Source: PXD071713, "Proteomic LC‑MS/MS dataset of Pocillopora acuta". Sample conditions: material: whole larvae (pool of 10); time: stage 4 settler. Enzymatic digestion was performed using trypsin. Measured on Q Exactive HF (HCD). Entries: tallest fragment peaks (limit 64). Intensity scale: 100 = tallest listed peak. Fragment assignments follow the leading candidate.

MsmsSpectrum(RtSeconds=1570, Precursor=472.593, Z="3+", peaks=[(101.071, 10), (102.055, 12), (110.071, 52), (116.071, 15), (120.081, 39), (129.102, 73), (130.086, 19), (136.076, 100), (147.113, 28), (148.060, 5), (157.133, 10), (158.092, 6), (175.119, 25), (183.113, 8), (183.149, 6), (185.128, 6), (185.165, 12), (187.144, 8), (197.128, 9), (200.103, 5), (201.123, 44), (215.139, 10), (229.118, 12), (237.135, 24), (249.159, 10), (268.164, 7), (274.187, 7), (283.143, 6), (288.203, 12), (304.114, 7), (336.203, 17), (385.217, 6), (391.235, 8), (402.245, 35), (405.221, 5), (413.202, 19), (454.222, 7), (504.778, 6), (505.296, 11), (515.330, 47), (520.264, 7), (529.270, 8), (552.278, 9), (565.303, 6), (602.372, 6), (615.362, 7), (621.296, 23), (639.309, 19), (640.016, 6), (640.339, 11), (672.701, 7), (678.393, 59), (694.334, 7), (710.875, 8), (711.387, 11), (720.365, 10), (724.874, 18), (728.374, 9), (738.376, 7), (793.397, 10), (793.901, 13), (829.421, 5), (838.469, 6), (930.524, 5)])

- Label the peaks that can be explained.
  175.119 y1 +R
274.187 y2 +V
402.245 y3 +Q
515.330 y4 +L
678.393 y5 +Y
237.135 b2 +VH
336.203 b3 +V
552.278 b5 +SE
639.309 b6 +S
738.376 b7 +V
158.092 y1-17
385.217 y3-17
405.221 b4-18
621.296 b6-18
720.365 b7-18
304.114 int SES
101.071 imm. Q
102.055 imm. E
110.071 imm. H
136.076 imm. Y

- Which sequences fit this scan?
  VHVSESVYLQVR (prob. 0.99)